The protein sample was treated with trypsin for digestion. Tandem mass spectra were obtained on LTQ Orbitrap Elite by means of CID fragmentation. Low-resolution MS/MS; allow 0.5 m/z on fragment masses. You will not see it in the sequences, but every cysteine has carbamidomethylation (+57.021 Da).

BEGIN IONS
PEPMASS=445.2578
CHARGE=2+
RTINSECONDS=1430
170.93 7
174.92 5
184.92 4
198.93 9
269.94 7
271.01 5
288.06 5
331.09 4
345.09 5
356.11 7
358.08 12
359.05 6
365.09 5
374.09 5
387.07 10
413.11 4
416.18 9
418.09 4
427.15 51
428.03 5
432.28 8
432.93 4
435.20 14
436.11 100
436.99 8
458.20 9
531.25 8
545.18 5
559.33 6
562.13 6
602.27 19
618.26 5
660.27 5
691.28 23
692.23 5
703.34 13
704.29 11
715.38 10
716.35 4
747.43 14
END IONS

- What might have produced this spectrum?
  AASTTVALR
Estimated confidence: secure
Also possible: none

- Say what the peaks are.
  * 288.06 = y2
* 331.09 = b4
* 432.28 = b5
* 436.11 = precursor-18^2+
* 458.20 = y4
* 531.25 = b6
* 559.33 = y5
* 602.27 = b7
* 715.38 = b8
* 716.35 = b8 isotope
* 747.43 = y7

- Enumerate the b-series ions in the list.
  b4, b5, b6, b7 and b8.

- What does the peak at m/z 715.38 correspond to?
  At m/z 715.38 the ion is b8, which denotes the first 8 residues (AASTTVAL), charge 1+.

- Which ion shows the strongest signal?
  What appears at m/z 436.11 is precursor-18^2+, namely the whole peptide after loss of water.